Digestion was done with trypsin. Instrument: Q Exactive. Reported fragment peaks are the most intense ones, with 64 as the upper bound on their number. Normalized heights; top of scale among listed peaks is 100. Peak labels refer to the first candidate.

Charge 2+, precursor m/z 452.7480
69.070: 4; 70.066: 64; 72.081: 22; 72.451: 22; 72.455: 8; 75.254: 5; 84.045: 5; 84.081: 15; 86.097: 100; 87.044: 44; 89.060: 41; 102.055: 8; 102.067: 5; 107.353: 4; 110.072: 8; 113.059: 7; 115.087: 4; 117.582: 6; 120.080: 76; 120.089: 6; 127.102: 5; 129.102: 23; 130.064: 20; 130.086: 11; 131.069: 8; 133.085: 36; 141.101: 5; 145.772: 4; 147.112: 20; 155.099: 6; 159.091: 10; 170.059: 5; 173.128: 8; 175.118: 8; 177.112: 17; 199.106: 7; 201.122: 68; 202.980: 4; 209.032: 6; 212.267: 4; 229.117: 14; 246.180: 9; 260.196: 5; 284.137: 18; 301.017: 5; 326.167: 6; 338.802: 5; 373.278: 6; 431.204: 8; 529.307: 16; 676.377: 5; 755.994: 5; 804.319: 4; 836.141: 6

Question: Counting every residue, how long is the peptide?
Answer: The peptide has 7 residues.

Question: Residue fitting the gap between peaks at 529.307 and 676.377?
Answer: The peaks are 147.070 apart, matching phenylalanine (F) with residue mass 147.068.

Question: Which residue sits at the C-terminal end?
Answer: Lysine, symbol K.

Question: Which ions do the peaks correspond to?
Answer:
147.112  y1 +K
246.180  y2 +V
529.307  y4 +PW
676.377  y5 +F
229.117  b2 +DL
129.102  y1-18
130.086  y1-17
201.122  a2
284.137  int PW
431.204  int FPW
70.066  immonium P
72.081  immonium V
84.081  immonium K-17
86.097  immonium L/I
120.080  immonium F
159.091  immonium W

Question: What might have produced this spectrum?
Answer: DLFPWVK (confidence 0.90)

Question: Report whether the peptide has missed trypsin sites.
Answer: It has none.

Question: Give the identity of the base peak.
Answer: The signal at m/z 86.097 is annotated immonium L/I: the immonium ion of leucine or isoleucine.

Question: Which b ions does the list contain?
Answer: b2.